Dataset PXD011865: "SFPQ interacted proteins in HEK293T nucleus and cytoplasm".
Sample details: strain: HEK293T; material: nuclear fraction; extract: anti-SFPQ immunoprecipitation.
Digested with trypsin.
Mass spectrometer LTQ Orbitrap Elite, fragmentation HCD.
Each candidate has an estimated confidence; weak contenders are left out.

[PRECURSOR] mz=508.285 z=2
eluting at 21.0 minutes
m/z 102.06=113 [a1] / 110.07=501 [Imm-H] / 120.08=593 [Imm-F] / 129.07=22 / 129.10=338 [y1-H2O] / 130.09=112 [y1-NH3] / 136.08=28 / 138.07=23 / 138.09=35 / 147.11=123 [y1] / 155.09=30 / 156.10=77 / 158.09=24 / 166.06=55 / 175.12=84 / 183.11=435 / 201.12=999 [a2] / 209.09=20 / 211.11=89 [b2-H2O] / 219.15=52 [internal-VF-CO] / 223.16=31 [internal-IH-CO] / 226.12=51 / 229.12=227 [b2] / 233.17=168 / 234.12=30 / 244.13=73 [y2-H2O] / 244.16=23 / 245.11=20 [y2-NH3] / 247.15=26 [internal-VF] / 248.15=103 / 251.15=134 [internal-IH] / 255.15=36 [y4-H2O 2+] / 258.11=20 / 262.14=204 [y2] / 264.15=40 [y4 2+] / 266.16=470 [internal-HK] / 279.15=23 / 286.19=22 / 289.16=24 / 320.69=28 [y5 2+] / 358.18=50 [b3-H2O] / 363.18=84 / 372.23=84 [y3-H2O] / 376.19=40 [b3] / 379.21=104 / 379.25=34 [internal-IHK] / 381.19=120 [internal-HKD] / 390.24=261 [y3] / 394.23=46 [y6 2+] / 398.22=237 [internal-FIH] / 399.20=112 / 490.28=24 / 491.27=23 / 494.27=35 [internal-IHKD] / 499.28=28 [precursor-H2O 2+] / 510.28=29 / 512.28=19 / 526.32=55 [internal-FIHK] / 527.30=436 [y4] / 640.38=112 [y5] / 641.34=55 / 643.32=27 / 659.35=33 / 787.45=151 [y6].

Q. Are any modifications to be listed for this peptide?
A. The answer is no.

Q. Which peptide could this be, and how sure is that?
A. EVFIHKDK (0.99)

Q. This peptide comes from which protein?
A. Non-POU domain-containing octamer-binding protein (NONO, Q15233), residues 102 to 109.